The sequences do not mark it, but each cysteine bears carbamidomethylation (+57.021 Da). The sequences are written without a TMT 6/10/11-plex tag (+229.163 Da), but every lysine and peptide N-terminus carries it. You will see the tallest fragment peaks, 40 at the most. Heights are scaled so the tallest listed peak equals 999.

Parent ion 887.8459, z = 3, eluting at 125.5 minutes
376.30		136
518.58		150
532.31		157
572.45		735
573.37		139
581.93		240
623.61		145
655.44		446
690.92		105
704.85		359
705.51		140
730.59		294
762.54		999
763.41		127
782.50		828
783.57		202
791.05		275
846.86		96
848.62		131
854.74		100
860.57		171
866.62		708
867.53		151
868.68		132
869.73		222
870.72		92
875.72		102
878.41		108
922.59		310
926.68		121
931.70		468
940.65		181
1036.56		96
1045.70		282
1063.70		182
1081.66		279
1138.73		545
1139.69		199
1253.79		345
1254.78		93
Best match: LLHYLGHVM[Oxidation]VN[Deamidated]GPTTPIPVK, secure, 98%
Precursor error: +1.1 ppm | Explained intensity: 79% | Cleavages seen: 11 of 19 | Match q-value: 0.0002 | Species: Homo sapiens | Measured neutral mass: 2660.516 Da | Order taken from the database: L1-L5, P13-T15, P16-I17, P18-V19
Peaks accounted for:
762.54 → b11++
782.50 → y5
572.45 → y3
866.62 → y6-NH3
1138.73 → y9
931.70 → b15-H2O++
655.44 → b9++
704.85 → b10++
1253.79 → y10
1045.70 → b7-H2O or b17++
1081.66 → y8
791.05 → b12++ or y13-H2O++
581.93 → b8++
869.73 → b5
783.57 → y5 13C
1139.69 → y9 13C
1063.70 → b7
940.65 → b15++
867.53 → y6-NH3 13C
573.37 → y3 13C
376.30 → y1
926.68 → b6
1036.56 → b17-H2O++
1254.78 → y10 13C
870.72 → b5 13C

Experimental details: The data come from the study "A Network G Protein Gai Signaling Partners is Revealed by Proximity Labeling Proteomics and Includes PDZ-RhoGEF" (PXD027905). The sample is from Homo sapiens. Digest: trypsin. Acquisition: CID on Orbitrap Fusion. Expect fragment mass errors of up to 0.5 m/z.